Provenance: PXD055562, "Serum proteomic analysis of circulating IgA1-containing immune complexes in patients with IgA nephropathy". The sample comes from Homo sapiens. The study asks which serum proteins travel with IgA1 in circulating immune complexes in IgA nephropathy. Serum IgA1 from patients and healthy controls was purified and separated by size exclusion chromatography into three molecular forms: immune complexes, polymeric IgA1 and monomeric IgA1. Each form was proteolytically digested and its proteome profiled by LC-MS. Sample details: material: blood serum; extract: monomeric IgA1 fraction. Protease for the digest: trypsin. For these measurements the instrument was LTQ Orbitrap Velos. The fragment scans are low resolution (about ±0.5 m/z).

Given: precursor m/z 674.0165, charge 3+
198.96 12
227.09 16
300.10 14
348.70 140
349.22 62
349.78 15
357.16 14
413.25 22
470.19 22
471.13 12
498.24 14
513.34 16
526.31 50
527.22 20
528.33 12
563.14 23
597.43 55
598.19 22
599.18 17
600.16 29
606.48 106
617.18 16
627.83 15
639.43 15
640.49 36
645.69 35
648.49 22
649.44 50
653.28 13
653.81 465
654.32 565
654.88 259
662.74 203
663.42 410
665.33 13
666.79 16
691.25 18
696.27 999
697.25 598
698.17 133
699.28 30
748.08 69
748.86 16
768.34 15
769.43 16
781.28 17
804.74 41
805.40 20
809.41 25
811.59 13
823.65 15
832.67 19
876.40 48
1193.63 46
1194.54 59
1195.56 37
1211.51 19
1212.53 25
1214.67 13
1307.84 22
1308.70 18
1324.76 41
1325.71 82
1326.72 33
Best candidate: GIEILNQVQESLPELSNH - 99%
Formula: C87H142N24O31 | Bonds covered: 7 of 17 | Species: Homo sapiens | Observed mass: 2019.028 Da | Order taken from the database: G1-I4, Q7-E10, P13-E14, L15-H18
Annotation: 348.70 [y6++], 413.25 [b4], 470.19 [y4], 526.31 [b5], 527.22 [b5 13C], 563.14 [b10++], 597.43 [b11-H2O++], 606.48 [b11++], 640.49 [b6], 654.32 [b12-H2O++], 662.74 [b12++], 696.27 [y6], 748.08 [y13++], 804.74 [y14++], 809.41 [y7], 1193.63 [b11-H2O], 1194.54 [b11-NH3], 1195.56 [b11-NH3 13C], 1324.76 [b12]